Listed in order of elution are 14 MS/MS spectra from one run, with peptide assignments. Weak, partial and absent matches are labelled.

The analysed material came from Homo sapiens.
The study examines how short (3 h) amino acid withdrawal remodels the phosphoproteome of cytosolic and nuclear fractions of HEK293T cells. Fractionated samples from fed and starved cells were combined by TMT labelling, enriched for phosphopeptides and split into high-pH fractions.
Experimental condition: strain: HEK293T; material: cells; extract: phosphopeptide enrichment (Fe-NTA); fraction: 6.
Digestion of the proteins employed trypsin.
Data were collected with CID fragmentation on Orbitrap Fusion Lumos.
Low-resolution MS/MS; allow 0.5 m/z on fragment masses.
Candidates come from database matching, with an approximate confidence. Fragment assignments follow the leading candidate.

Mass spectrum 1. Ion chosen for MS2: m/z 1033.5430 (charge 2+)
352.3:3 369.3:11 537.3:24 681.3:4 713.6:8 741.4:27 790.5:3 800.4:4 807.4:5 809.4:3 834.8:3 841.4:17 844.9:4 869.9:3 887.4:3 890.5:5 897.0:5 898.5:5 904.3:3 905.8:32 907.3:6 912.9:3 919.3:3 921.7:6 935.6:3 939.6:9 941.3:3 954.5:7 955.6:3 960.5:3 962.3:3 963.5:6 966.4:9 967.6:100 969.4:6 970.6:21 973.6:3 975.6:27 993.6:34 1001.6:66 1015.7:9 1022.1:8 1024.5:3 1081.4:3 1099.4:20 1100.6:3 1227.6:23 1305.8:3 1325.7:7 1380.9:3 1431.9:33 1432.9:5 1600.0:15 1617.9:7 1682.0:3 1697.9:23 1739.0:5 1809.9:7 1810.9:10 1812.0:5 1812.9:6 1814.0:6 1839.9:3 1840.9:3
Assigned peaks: y3 +PPR at 369.3, y5 +PA at 537.3, y9 at 905.8, y11 +PP at 1099.4, y13 +PE at 1325.7, y15++ +PK(tmt) at 890.5, b3 +(tmt)-GPK(tmt) at 741.4, b5 +PE at 967.6, b9 at 1305.8, b13 at 1697.9, y3-NH3 at 352.3, y9-H3PO4 at 807.4, y9-H2O at 887.4, y10-H3PO4 at 904.3, y11-H3PO4 at 1001.6, y11-H2O at 1081.4, y13-H3PO4 at 1227.6, y15-H3PO4 at 1682.0, y15-H3PO4++ at 841.4, b11-H3PO4 at 1431.9, b13-H3PO4 at 1600.0, b13-H3PO4++ at 800.4, a3 at 713.6, a5 at 939.6, y11 isotope at 1100.6, b11-H3PO4 isotope at 1432.9
Putative peptide: (tmt)-GPK(tmt)PEPPGSGS(ph)PAPPR (likely, 80%) or (tmt)-GPK(tmt)PEPPGS(ph)GSPAPPR (unlikely, 20%)
The doubt is over which residue is modified.
From protein: G patch domain-containing protein 8 (GPATCH8, Q9UKJ3)
Residues: 730-745

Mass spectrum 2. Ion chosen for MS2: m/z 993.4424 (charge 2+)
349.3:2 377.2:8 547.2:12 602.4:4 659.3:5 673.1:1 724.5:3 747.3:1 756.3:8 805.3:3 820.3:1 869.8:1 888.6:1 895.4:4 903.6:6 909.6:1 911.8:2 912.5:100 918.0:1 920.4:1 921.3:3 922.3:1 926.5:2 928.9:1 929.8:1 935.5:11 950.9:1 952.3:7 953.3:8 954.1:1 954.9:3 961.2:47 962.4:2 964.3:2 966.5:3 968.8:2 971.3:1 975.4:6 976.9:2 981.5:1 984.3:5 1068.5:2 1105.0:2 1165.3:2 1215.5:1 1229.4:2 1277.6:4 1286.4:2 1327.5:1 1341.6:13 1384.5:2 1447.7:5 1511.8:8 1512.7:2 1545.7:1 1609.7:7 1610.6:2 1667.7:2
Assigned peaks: y5 at 547.2, y15 at 1609.7, y15++ at 805.3, b1 +(tmt)-F at 377.2, b3 +PQ at 602.4, b4 +G at 659.3, b8 at 1068.5, y8-H3PO4 at 820.3, y12-H3PO4 at 1229.4, y13-H3PO4 at 1286.4, y15-H3PO4 at 1511.8, b11-H3PO4 at 1341.6, a7 at 912.5, parent-H2O++ at 984.3, y15-H3PO4 isotope at 1512.7, y15 isotope at 1610.6
Putative peptide: (tmt)-FPQGPPSQM(ox)GS(ph)PMGSR (confident, 98%)
Error: -1.9 ppm
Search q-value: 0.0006
From protein: Paraspeckle component 1 (PSPC1, Q8WXF1)
Residues: 467-482

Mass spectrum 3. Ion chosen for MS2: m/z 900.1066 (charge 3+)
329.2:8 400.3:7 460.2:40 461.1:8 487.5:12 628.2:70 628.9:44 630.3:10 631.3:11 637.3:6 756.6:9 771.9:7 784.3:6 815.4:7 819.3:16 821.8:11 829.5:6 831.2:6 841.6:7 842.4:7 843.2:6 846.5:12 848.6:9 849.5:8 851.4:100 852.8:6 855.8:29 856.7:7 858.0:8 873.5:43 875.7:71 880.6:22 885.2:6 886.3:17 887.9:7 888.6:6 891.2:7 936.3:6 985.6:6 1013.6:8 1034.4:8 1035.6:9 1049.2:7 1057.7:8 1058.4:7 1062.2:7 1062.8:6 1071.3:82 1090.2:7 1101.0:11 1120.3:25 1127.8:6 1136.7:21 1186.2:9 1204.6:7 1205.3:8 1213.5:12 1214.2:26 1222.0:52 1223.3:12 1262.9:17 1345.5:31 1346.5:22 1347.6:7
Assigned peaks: y4 at 460.2, y7 +QQD at 831.2, y12 at 1345.5, b1 +(tmt)-V at 329.2, b2 +A at 400.3, b6 at 829.5, b16++ at 1120.3, b18++ +GL at 1205.3, b19++ +D at 1262.9, y14-H3PO4++ at 886.3, y17-H3PO4++ at 1057.7, y18-H3PO4++ at 1101.0, y19-H3PO4++ at 1136.7, b8-H3PO4++ at 628.2, b12-H3PO4++ at 821.8, b15-H3PO4++ at 1013.6, b16-H3PO4++ at 1071.3, b19-H3PO4++ at 1213.5, y4 isotope at 461.1, y12 isotope at 1346.5
Putative peptide: (tmt)-VASPMNK(tmt)S(ph)PSAMQQQDGLDR (probable, 95%)
Error: -1.5 ppm
From protein: TBC1 domain family member 4 (TBC1D4, O60343)
Residues: 780-799

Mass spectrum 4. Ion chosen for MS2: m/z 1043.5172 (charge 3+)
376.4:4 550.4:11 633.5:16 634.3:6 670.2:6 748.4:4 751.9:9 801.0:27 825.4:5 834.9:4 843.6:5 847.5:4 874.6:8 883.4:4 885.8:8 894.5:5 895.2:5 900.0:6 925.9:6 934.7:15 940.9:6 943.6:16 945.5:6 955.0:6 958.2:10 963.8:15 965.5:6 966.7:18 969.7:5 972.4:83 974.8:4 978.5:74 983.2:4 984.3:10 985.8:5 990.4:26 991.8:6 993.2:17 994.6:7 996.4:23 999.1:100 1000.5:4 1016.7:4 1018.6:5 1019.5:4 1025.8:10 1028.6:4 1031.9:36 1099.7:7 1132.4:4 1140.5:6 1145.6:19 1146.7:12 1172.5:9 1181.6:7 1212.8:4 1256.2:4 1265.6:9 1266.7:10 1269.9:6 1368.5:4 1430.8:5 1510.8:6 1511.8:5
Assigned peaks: y1 +K(tmt) at 376.4, y4 +SGL at 633.5, y6 +LT at 847.5, y9 +PSN at 1145.6, y12 +PTS at 1430.8, b9 at 1099.7, b9++ at 550.4, y16-H2O++ at 958.2, y17-H3PO4++ at 966.7, b11-H3PO4 at 1265.6, b14-H3PO4++ at 801.0, b16-H3PO4++ at 900.0, b18-H2O++ at 1031.9, y20++ or y21-H3PO4++ at 1172.5, y4 isotope at 634.3, y9 isotope at 1146.7
Putative peptide: (tmt)-NTGVSPASRPS(ph)PGT(ph)PTSPSNLTSGLK(tmt) (likely, 65%) or (tmt)-NTGVS(ph)PASRPSPGT(ph)PTSPSNLTSGLK(tmt) (unlikely, 15%)
The doubt is over which residue is modified.

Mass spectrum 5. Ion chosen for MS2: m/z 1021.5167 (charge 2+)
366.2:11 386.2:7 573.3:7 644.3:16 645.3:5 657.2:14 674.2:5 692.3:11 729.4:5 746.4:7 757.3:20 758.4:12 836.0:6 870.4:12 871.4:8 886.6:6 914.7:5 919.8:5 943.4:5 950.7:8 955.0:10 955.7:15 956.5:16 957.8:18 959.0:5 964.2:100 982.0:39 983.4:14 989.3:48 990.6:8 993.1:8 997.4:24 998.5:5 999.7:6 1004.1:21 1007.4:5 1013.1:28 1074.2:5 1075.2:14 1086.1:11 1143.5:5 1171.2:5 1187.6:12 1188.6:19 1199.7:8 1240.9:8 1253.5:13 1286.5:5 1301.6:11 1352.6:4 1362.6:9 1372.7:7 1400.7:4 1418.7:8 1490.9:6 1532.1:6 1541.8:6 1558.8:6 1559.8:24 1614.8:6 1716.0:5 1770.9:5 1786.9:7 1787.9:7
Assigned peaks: y3 +PNR at 386.2, b3 +(tmt)-TNQ at 573.3, b4 +A at 644.3, b5 +I at 757.3, b6 +L at 870.4, b7 +S at 957.8, y6-H3PO4 at 746.4, y10-H3PO4 at 1187.6, b12-H3PO4 at 1558.8, a5 at 729.4, b4 isotope at 645.3, b5 isotope at 758.4, b6 isotope at 871.4, b7 isotope at 959.0
Putative peptide: (tmt)-TNQAILSQLYQS(ph)PNR (probable, 85%)
Error: -0.4 ppm
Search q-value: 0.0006
From protein: ELAV-like protein 2 (ELAVL2, Q12926)
Residues: 210-224

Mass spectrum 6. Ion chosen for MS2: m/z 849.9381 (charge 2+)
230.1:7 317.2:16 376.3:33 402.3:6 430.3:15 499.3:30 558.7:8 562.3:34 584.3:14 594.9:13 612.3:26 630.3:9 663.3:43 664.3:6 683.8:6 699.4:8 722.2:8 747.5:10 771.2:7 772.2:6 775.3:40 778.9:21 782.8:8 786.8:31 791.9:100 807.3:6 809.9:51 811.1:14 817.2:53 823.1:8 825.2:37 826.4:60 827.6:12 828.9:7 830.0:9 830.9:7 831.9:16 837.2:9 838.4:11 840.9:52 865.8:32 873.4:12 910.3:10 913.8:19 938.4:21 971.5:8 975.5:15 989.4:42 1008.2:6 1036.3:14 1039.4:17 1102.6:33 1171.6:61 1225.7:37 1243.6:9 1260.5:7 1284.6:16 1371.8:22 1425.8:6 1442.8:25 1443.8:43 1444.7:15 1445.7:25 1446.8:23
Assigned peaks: y1 +K(tmt) at 376.3, y3 +GE at 562.3, y4 +T at 663.3, y5 +Y at 826.4, y6 +Y at 989.4, y7 +L at 1102.6, b1 +(tmt)-S at 317.2, b2 +I at 430.3, b5 +S(ph)LY at 873.4, y6-H2O at 971.5, y8-H3PO4 at 1171.6, y9-H3PO4 at 1284.6, b3-H3PO4 at 499.3, b4-H3PO4 at 612.3, b6-H3PO4 at 938.4, b7-H3PO4 at 1039.4, b9-H3PO4 at 1225.7, a2 at 402.3, parent-H2O++ at 840.9, y4 isotope at 664.3, y5 isotope at 827.6
Putative peptide: (tmt)-SIS(ph)LYYTGEK(tmt) (confident, 98%)
Error: -3.9 ppm
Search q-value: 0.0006
From protein: Nucleolin (NCL, P19338)
Residues: 458-467

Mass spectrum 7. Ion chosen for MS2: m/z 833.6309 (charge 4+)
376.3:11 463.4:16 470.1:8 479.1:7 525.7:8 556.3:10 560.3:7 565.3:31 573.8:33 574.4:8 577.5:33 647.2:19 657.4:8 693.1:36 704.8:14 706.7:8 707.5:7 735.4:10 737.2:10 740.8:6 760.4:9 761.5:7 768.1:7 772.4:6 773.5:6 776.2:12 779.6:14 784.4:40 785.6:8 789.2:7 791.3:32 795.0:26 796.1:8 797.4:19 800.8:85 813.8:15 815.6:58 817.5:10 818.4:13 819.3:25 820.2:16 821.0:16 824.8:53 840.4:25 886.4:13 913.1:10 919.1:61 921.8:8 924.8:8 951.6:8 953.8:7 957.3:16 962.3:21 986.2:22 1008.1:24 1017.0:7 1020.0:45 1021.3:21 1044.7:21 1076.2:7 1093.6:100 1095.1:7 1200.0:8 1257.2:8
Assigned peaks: y1 +K(tmt) at 376.3, y2 +S at 463.4, y3 +N at 577.5, y5 +NQ at 819.3, y8++ +PDD at 573.8, y10++ +DF at 704.8, y16+++ at 693.1, b17++ at 1020.0, b18++ +F at 1093.6, b20++ +PD at 1200.0, b21++ +D at 1257.2, y15-H2O++ at 986.2, b5-NH3 at 657.4, b14-H3PO4++ at 791.3, b14++ or b15-H3PO4++ at 840.4, b9-H3PO4 or b18-H3PO4++ at 1044.7, y5 isotope at 820.2
Putative peptide: (tmt)-MGQAGST(ph)ISNSHAQPFDFPDDNQNSK(tmt) (unlikely, 35%) or (tmt)-MGQAGS(ph)TISNSHAQPFDFPDDNQNSK(tmt) (unlikely, 25%) or (tmt)-MGQAGSTISNS(ph)HAQPFDFPDDNQNSK(tmt) (unlikely, 20%) or (tmt)-MGQAGSTIS(ph)NSHAQPFDFPDDNQNSK(tmt) (unlikely, 20%)
The doubt is over which residue is modified.
From protein: Gap junction alpha-1 protein (GJA1, P17302)
Residues: 320-345

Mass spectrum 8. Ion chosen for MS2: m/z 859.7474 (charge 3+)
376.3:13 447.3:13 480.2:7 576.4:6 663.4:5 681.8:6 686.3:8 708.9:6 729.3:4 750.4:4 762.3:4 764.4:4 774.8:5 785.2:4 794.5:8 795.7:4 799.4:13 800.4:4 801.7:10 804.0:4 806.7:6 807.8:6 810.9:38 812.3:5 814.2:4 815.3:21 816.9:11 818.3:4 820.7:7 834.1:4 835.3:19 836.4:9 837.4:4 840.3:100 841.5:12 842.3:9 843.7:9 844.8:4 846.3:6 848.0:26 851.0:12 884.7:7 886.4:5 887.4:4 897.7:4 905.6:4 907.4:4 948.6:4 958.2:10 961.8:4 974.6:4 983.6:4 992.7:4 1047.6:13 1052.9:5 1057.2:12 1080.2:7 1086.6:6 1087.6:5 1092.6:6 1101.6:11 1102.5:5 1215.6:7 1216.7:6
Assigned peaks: y1 +K(tmt) at 376.3, y2 +A at 447.3, y3 +E at 576.4, y4 +S at 663.4, y5 +S at 750.4, y10++ at 681.8, y13++ +SIE at 846.3, b5 at 686.3, b6 +L at 799.4, b7 +S at 886.4, b9 +SI at 1086.6, b10 +E at 1215.6, b12++ +NS at 708.9, b16++ at 958.2, b19++ +SEA at 1101.6, b14-H3PO4++ at 807.8, b14-H2O++ at 848.0, b18-H2O++ at 1057.2, b6 isotope at 800.4, b10 isotope at 1216.7
Putative peptide: (tmt)-ASQGLLSSIENSES(ph)DSSEAK(tmt) (possible, 45%) or (tmt)-ASQGLLSSIENS(ph)ESDSSEAK(tmt) (unlikely, 30%) or (tmt)-ASQGLLSSIENSESDS(ph)SEAK(tmt) (unlikely, 15%)
The doubt is over which residue is modified.
From protein: Telomere-associated protein RIF1 (RIF1, Q5UIP0)
Residues: 1541-1560

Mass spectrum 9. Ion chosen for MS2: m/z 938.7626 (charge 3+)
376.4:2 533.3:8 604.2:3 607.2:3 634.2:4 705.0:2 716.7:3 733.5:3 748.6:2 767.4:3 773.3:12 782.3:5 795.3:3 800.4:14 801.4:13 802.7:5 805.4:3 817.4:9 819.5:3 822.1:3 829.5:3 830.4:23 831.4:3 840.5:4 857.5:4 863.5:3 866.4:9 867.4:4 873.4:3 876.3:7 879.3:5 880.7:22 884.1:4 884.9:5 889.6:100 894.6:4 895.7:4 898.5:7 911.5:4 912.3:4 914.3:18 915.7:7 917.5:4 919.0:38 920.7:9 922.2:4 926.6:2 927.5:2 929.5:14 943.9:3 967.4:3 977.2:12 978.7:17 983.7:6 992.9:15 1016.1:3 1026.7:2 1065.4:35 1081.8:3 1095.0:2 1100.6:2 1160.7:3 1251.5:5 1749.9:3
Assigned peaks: y5 at 607.2, y6 +C(cam) at 767.4, y9 +PNS at 1065.4, y9++ at 533.3, y11 +SV at 1251.5, y18++ at 992.9, b4 at 634.2, b6 +PV at 830.4, b13++ at 782.3, b15 +SV at 1749.9, y9-H3PO4 at 967.4, y18-H3PO4++ at 943.9, b13-H2O++ at 773.3, b15-H2O++ at 866.4, b6 isotope at 831.4
Putative peptide: (tmt)-SMVSPVPS(ph)PTGTISVPNSC(cam)PAS(ph)PR (likely, 65%) or (tmt)-SMVSPVPSPTGT(ph)ISVPNSC(cam)PAS(ph)PR (unlikely, 15%) or (tmt)-SMVSPVPSPT(ph)GTISVPNSC(cam)PAS(ph)PR (unlikely, 5%)
The doubt is over which residue is modified.
From protein: Forkhead box protein K1 (FOXK1, P85037)
Residues: 236-259

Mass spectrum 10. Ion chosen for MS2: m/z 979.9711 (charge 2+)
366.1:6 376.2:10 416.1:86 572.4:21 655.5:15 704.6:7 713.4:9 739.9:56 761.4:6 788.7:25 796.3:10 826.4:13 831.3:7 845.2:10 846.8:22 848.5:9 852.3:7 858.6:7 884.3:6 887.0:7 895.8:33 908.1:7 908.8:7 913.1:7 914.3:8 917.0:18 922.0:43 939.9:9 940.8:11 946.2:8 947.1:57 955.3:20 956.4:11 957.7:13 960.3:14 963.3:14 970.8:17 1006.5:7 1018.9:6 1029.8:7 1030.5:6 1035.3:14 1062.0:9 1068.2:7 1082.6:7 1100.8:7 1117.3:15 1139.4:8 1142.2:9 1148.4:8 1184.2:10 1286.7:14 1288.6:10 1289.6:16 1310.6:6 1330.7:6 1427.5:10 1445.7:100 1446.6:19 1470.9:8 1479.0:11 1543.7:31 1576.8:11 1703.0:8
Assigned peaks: y14 at 1543.7, b2 +(tmt)-AD at 416.1, b5 +PSL at 713.4, b6 +L at 826.4, b8 +GF at 1030.5, b9 +S at 1117.3, b11 +VN at 1330.7, y8-H3PO4 at 831.3, y10-H3PO4 at 1035.3, y11-H3PO4 at 1148.4, y14-H3PO4 at 1445.7, b13-H3PO4 at 1470.9, a4 at 572.4, parent-H2O++ at 970.8
Putative peptide: (tmt)-ADPSLLGFSVNAS(ph)SER (likely, 70%) or (tmt)-ADPSLLGFSVNASS(ph)ER (unlikely, 25%)
The doubt is over which residue is modified.
From protein: GRB10-interacting GYF protein 2 (GIGYF2, Q6Y7W6)
Residues: 1272-1287

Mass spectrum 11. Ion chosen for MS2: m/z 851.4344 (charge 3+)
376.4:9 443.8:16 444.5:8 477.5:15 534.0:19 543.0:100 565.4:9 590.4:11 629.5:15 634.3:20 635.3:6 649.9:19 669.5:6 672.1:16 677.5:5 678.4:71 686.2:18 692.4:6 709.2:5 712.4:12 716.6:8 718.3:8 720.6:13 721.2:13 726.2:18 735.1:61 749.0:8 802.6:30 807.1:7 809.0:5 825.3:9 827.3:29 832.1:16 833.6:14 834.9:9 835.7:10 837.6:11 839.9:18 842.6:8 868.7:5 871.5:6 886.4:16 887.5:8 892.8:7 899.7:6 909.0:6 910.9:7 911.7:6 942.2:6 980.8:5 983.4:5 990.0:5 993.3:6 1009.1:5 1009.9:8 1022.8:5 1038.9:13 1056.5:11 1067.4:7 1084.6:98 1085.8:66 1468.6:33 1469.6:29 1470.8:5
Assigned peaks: y1 +K(tmt) at 376.4, y3 +LT at 590.4, y4 +Q at 718.3, y6 +PA at 886.4, y6++ at 443.8, y8 +PT at 1084.6, y8++ at 543.0, y12++ at 749.0, y15++ +PLN at 910.9, b3 +(tmt)-S(ph)PA at 565.4, b6 +S(ph)PL at 942.2, b7 +N at 1056.5, b9++ +NQ at 649.9, b10++ +G at 678.4, b11 +I at 1468.6, b11++ at 735.1, b17++ at 1038.9, b4-H3PO4 at 634.3, b10-H3PO4++ at 629.5, b11-H3PO4++ at 686.2, b15-H2O++ at 909.0, b14-H3PO4++ or b13++ at 833.6, b4-H3PO4 isotope at 635.3, y6 isotope at 887.5, b11 isotope at 1469.6
Putative peptide: (tmt)-S(ph)PAS(ph)PLNNQGIPTPAQLTK(tmt) (confident, 99%)
Error: -1.6 ppm
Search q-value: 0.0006
From protein: BTB/POZ domain-containing protein KCTD1 (KCTD1, Q719H9)
Residues: 9-27

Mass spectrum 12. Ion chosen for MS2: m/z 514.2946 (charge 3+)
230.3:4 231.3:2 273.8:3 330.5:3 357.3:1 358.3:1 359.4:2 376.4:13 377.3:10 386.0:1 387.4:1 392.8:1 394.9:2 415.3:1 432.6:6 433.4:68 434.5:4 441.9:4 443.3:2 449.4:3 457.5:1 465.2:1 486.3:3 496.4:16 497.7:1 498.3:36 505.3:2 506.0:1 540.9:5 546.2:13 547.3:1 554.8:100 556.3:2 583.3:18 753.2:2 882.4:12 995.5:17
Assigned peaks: y2 +GK(tmt) at 433.4, y3++ +L at 273.8, y4++ +I at 330.5, b6 at 882.4, b6++ at 441.9, b7 +I at 995.5, b7++ at 498.3, b8++ +L at 554.8, b9++ +G at 583.3, b6-H2O++ at 432.6, b7-H3PO4++ at 449.4, y1 or b5-H2O++ at 376.4, y2 isotope at 434.5
Putative peptide: (tmt)-SGLS(ph)DIILGK(tmt) (likely, 80%) or (tmt)-S(ph)GLSDIILGK(tmt) (unlikely, 15%)
The doubt is over which residue is modified.
From protein: Epidermal growth factor receptor substrate 15-like 1 (EPS15L1, Q9UBC2)
Residues: 46-55

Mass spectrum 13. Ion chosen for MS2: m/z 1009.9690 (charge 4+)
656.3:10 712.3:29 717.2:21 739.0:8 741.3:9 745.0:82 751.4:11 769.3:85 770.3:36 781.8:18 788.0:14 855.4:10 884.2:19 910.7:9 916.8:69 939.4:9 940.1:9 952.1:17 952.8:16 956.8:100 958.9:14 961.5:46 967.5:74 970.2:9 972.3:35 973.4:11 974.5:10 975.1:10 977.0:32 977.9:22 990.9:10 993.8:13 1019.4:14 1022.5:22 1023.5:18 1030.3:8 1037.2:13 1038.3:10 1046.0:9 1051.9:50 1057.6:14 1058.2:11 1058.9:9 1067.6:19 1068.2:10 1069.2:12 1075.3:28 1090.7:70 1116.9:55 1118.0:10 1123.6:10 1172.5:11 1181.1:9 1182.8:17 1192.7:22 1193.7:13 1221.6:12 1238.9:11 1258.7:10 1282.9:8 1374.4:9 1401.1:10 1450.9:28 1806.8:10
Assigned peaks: y4 at 717.2, y5 +S(ph) at 884.2, y16++ at 1068.2, y17+++ +P at 745.0, y18++ +E at 1181.1, y19++ +D at 1238.9, y22++ +PSS at 1374.4, y23+++ +S(ph) at 972.3, b4 at 656.3, b5 +I at 769.3, b8 +PGV at 1022.5, b9 +T at 1123.6, b16++ at 952.1, b27+++ at 1051.9, b5-H2O at 751.4, b10-H3PO4 at 1192.7, a5 at 741.3, y17++ or b20-H3PO4++ at 1116.9, b5 isotope at 770.3, b8 isotope at 1023.5, b10-H3PO4 isotope at 1193.7
Putative peptide: (tmt)-DLPTIPGVTS(ph)PSSDEPPMEASQSHLRNS(ph)PEDK(tmt) (unlikely, 35%) or (tmt)-DLPTIPGVTSPS(ph)SDEPPMEASQSHLRNS(ph)PEDK(tmt) (unlikely, 15%) or (tmt)-DLPTIPGVTSPSS(ph)DEPPMEASQSHLRNS(ph)PEDK(tmt) (unlikely, 10%) or (tmt)-DLPTIPGVTS(ph)PSSDEPPMEAS(ph)QSHLRNSPEDK(tmt) (unlikely, 10%)
The doubt is over which residue is modified.

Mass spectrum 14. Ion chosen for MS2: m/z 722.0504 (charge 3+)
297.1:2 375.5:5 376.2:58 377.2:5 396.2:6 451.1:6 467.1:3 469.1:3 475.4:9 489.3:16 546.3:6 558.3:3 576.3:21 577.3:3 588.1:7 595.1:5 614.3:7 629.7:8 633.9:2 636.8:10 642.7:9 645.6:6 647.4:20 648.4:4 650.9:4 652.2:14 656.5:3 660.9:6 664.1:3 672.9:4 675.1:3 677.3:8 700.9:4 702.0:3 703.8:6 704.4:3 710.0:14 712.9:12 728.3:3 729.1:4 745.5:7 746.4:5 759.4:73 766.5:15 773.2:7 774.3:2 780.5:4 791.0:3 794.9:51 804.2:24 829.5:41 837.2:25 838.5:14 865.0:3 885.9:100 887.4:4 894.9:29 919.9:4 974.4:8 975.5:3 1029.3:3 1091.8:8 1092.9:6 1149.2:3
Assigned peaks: y1 +K(tmt) at 376.2, y2 +I at 489.3, y3 +S at 576.3, y4 +A at 647.4, b10++ at 710.0, b11++ +V at 759.4, b12++ +A at 794.9, b13++ +S at 838.5, b14++ +I at 894.9, y3-H2O at 558.3, b8-H3PO4++ at 546.3, b9-H2O++ at 636.8, b10-H3PO4++ at 660.9, b13-H2O++ at 829.5, b14-H2O++ at 885.9, y1 isotope at 377.2, y3 isotope at 577.3, y4 isotope at 648.4
Putative peptide: (tmt)-LTGS(ph)QLS(ph)ITQVASIK(tmt) (possible, 50%) or (tmt)-LT(ph)GSQLS(ph)ITQVASIK(tmt) (unlikely, 20%) or (tmt)-LT(ph)GS(ph)QLSITQVASIK(tmt) (unlikely, 10%) or (tmt)-LTGSQLS(ph)IT(ph)QVASIK(tmt) (unlikely, 10%)
The doubt is over which residue is modified.
From protein: Ras GTPase-activating protein nGAP (RASAL2, Q9UJF2)
Residues: 733-747